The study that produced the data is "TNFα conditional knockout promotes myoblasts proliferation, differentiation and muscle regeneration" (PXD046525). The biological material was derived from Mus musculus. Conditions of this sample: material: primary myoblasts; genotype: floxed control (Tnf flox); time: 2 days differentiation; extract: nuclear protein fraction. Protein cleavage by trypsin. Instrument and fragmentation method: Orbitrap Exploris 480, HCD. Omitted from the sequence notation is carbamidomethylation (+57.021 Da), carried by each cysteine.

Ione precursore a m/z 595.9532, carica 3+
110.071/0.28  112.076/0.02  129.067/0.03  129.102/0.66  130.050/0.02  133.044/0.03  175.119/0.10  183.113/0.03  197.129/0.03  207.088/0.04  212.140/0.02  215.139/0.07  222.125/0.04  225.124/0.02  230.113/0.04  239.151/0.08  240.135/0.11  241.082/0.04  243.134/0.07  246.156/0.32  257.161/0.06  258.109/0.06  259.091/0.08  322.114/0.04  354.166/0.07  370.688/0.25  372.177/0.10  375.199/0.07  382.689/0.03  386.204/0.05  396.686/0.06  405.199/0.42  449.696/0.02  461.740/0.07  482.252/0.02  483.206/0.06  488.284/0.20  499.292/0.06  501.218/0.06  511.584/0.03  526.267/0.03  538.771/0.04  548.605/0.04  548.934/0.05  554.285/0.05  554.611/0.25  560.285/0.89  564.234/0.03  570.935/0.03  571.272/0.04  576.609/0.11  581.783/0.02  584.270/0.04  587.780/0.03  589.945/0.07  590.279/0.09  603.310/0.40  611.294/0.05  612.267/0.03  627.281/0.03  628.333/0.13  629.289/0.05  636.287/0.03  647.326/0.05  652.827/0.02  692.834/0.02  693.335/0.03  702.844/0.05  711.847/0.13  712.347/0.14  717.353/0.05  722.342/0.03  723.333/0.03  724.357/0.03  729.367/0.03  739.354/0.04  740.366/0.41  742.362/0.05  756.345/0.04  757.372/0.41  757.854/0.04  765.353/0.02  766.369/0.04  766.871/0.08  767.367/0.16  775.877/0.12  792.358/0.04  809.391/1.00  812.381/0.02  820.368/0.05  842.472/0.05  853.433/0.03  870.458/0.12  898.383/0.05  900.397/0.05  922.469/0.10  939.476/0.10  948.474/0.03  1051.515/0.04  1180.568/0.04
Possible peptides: no reliable match